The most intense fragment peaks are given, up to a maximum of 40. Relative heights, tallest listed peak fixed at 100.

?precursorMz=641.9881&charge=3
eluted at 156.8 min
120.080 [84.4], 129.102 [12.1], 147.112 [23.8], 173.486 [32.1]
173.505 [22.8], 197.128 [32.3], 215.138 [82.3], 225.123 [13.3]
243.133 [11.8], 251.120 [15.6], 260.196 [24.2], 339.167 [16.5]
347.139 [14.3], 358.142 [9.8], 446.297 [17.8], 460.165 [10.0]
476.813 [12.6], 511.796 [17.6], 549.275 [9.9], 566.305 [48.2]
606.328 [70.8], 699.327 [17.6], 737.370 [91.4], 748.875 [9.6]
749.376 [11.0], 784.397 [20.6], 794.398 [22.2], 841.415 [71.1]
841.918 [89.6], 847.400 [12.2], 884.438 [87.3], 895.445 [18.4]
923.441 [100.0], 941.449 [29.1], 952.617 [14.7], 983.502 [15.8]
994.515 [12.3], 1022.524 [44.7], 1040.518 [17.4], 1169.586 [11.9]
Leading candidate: ELNARPMEVFMC(+57.02)SVLK
Probability correct: 99%
Modifications: carbamidomethylation on C12
Molecular formula: C83H138N22O24S3
Theoretical neutral mass: 1922.9416 Da
Precursor error: +0.4 ppm
Share of listed intensity explained: 79%
Bond coverage: 10 of 15
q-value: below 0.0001
Protein: Small COPII coat GTPase SAR1A (Sar1a, P36536)
Measured neutral mass: 1922.942 Da
Order not shown by the fragments: E1-L2, R5-E8, S13-V14
Explained peaks:
b8-H2O	923.441
y6	737.370
y14^2 13C	841.918
y7	884.438
immonium F	120.080
a2	215.138
y14^2	841.415
y5	606.328
b5-H2O	566.305
b8	941.449
y2	260.196
y1	147.112
b7-H2O	794.398
y13^2	784.397
y4	446.297
b9	1040.518
b3-H2O	339.167
y8	983.502
int(C(+57.02)SV)	347.139
b2-H2O	225.123
y1-H2O	129.102
b10-H2O	1169.586
b2	243.133
y12^2 13C	749.376
int(PME)	358.142
y12^2	748.875

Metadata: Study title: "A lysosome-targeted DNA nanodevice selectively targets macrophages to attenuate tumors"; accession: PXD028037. Sample: Mus musculus. The peptides come from proteins digested with trypsin. Fragmentation by HCD; spectra measured on Orbitrap Fusion Lumos.